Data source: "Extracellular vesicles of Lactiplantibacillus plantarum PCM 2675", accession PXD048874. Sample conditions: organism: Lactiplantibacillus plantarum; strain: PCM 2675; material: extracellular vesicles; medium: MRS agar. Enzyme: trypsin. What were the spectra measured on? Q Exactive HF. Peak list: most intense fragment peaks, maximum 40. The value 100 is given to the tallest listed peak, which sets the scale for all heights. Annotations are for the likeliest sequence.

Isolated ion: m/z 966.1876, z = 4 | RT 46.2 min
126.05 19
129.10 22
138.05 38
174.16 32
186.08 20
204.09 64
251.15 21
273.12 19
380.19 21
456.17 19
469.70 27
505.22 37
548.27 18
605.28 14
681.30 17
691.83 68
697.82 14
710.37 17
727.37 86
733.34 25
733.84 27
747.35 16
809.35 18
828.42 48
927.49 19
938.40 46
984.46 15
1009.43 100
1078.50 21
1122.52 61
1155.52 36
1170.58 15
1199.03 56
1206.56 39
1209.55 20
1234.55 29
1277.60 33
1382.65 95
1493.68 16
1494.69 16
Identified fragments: 727.37: y_7 | 828.42: y_8 +T | 927.49: y_9 +V | 1170.58: y_11 +QD | 1382.65: y_13 +PD | 691.83: y_13²⁺ | 1155.52: y_22²⁺ | 1199.03: y_23²⁺ +S | 1234.55: y_24²⁺ +A | 251.15: b_2 +LH | 380.19: b_3 +E | 681.30: b_5 +WD | 809.35: b_6 +Q | 938.40: b_7 +E | 469.70: b_7²⁺ | 1009.43: b_8 +A | 505.22: b_8²⁺ | 1122.52: b_9 +L | 1209.55: b_10 +S | 605.28: b_10²⁺ | 697.82: b_12²⁺ +GQ | 733.34: b_13²⁺ +A | 129.10: y_1-H2O | 1493.68: y_14-NH3 | 747.35: y_14-NH3²⁺ | 273.12: SGQ internal | 456.17: PDQD internal | 733.84: b_13²⁺ 13C | 1494.69: y_14-NH3 13C
Interpretation: LHEWDQEALSGQASGGNDNN(+0.98)QVQPDQDVTPTSGTHK
Certainty: long shot, 25%
Other contenders: LHEWDQEALSGQASGGNDN(+0.98)NQVQPDQDVTPTSGTHK (long shot, 25%); LHEWDQEALSGQASGGN(+0.98)DNNQVQPDQDVTPTSGTHK (long shot, 25%)
The peaks do not settle the modification site.
Precursor neutral mass: 3860.721 Da